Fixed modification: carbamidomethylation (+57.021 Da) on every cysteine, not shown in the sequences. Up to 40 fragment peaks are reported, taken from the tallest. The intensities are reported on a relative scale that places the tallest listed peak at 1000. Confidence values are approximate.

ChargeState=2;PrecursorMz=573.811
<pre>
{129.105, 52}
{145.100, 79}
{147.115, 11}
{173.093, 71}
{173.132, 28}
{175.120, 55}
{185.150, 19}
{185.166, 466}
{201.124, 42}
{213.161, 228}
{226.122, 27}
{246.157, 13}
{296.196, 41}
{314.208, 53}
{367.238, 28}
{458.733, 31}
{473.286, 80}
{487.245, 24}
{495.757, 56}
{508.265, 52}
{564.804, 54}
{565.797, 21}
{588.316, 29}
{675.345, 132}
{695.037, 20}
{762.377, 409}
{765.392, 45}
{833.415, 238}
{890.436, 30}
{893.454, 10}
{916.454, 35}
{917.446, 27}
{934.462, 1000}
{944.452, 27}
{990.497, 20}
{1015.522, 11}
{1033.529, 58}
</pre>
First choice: IVTASSDNLAR, probability 99%
Theoretical neutral mass: 1145.6041 Da; Matched intensity: 86%; Protein: Target of rapamycin complex subunit LST8 (MLST8, Q9BVC4); Position in protein: 285-295; Species: Homo sapiens; Precursor neutral mass: 1145.607 Da; Order taken from the database: N8-L9
Peak identities:
175.12: y1
246.16: y2
473.29: y4
588.32: y5
675.35: y6
762.38: y7
833.42: y8
934.46: y9
1033.53: y10
213.16: b2
314.21: b3
916.45: y9-18
458.73: y9-18^2+
1015.52: y10-18
508.27: y10-18^2+
296.20: b3-18
367.24: b4-18
185.17: a2
564.80: parent-18^2+
173.09: int TA
201.12: int VT

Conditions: Sample species: Homo sapiens. The fragments were produced by HCD.